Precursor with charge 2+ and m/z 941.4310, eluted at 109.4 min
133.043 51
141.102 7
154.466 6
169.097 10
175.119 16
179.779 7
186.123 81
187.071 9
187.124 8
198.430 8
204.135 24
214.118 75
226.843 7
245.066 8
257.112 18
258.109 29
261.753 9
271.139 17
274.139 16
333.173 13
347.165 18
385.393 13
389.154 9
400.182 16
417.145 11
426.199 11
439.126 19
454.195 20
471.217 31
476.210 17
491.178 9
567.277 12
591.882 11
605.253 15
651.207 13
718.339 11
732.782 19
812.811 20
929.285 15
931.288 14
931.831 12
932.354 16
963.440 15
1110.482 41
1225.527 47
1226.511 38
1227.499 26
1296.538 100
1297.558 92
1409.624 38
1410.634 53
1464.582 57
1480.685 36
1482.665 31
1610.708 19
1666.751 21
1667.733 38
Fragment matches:
y1 175.119
a2 186.123
internal-GQ[+0.9840] 187.071
b2 214.118
internal-GQ[+0.9840]A 258.109
b3 271.139
y3 347.165
b4 400.182
b5-NH3 454.195
b5 471.217
y4 476.210
b6-NH3 567.277
y5 605.253
y6 718.339
y9 1110.482
y10 1225.527
y11 1296.538
y12 1409.624
y12 isotope 1410.634
y13 1480.685
y15 1666.751
Hits: {"NVGQ[+0.9840]AIADFNMIEEGDR isolated at M+2": "90%"}
Formula: C78H122N22O30S | Calculated mass: 1878.8418 Da | Intensity explained: 50% | Neutral mass: 1880.847 Da (M+2 peak)

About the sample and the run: Proteins were cut into peptides with trypsin. Data were collected with HCD fragmentation on Q Exactive.